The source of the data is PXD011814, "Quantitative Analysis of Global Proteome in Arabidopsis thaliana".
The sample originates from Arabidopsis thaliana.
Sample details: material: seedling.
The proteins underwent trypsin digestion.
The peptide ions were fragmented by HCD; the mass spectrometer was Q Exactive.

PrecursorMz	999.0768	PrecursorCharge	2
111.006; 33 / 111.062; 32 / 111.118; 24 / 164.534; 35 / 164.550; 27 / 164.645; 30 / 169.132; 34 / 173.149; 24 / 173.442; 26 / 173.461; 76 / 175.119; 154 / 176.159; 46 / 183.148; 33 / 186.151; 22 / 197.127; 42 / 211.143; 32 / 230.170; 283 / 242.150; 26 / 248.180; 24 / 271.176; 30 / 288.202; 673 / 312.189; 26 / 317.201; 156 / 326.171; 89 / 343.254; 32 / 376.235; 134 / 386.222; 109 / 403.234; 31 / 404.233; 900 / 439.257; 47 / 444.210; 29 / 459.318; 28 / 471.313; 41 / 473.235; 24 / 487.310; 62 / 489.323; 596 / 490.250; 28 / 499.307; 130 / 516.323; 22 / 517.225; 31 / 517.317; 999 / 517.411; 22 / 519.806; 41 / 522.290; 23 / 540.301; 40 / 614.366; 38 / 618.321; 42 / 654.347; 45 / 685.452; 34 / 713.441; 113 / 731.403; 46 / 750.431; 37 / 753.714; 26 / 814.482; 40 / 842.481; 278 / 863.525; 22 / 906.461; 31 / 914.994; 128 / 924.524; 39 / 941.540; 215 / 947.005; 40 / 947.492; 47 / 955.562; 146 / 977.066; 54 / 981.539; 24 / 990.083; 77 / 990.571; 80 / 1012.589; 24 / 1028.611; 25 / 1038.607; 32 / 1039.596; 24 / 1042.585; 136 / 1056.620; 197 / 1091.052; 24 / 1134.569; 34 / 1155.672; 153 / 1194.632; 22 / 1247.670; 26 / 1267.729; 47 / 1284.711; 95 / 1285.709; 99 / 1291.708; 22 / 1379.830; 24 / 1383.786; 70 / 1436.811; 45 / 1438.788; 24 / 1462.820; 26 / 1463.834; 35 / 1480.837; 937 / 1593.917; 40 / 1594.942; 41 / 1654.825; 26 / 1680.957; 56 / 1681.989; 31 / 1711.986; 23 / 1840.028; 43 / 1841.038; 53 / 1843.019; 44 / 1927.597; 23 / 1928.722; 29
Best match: (tmt)-SSIPVEITPIIQSDLR
Confidence: confident, 99%
Modified residues: a TMT 6/10/11-plex tag on the N-terminus; Molecular formula: C86[13C]4H154N21[15N]O28; Calculated mass: 1996.1407 Da; Precursor mass error: -0.9 ppm; Stretches of unproven order: P9-I10, Q12-S13
Interpreted peaks:
- 175.119: y1
- 288.202: y2
- 403.234: y3
- 618.321: y5
- 731.403: y6
- 941.540: y8
- 1042.585: y9
- 1155.672: y10
- 1284.711: y11
- 1383.786: y12
- 1480.837: y13
- 1593.917: y14
- 1680.957: y15
- 317.201: b1
- 404.233: b2
- 517.317: b3
- 614.366: b4
- 713.441: b5
- 842.481: b6
- 955.562: b7
- 1056.620: b8
- 1379.830: b11
- 1594.942: b13
- 271.176: y2-NH3
- 473.235: y4-NH3
- 924.524: y8-NH3
- 1462.820: y13-H2O
- 386.222: b2-H2O
- 499.307: b3-H2O
- 1038.607: b8-H2O
- 376.235: a2
- 489.323: a3
- 814.482: a6
- 1028.611: a8
- 990.083: precursor-H2O²⁺
- 990.571: precursor-NH3²⁺
- 169.132: PV-CO internal
- 183.148: IP-CO internal
- 197.127: PV internal
- 211.143: IP internal
- 242.150: IQ internal
- 312.189: ITP internal
- 326.171: PVE internal
- 439.257: IPVE internal
- 444.210: IQSD internal
- 540.301: PVEIT internal
- 654.347: PIIQSD internal
- 230.170: intact tag
- 1285.709: y11 isotope
- 1463.834: y13-H2O isotope